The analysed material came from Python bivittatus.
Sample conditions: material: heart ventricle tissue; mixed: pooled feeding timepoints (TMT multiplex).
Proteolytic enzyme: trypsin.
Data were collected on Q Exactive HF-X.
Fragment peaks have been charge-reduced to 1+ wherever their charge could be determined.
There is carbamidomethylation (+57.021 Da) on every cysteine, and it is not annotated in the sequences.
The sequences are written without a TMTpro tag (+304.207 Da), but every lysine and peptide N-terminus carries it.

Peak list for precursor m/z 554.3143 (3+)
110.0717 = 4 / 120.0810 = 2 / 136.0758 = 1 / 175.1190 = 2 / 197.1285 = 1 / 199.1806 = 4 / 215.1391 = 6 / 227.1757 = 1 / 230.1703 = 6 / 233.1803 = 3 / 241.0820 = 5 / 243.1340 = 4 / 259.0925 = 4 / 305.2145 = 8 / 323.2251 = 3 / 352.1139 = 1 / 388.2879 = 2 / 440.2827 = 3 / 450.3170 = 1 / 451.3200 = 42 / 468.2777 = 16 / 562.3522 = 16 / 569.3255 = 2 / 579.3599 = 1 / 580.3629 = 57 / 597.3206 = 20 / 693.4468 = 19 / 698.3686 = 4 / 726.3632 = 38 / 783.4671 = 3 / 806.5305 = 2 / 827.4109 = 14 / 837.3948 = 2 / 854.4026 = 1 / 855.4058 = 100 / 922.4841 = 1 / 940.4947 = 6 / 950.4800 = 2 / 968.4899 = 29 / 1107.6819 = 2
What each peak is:
855.4058 → b4
580.3629 → y2
451.3200 → y1
726.3632 → b3
968.4899 → b5
597.3206 → b2
693.4468 → y3
468.2777 → b1
562.3522 → y2-H2O
827.4109 → a4
305.2145 → tag ion
940.4947 → a5
215.1391 → internal EL-CO
241.0820 → internal EE-H2O
199.1806 → internal LL-CO
259.0925 → internal EE
698.3686 → a3
243.1340 → internal EL
440.2827 → a1
837.3948 → b4-H2O
806.5305 → y4
569.3255 → a2
950.4800 → b5-H2O
227.1757 → internal LL
136.0758 → Y immonium
Best candidate: YEEELLEK
Confidence: 99%
Modified residues: only the fixed ones | Elemental formula: C63[13C]14H123N11[15N]4O24 | Precursor mass error: -0.3 ppm | Explained intensity: 92% | Cleavages seen: 7 of 7 | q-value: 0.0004 | Measured neutral mass: 1659.921 Da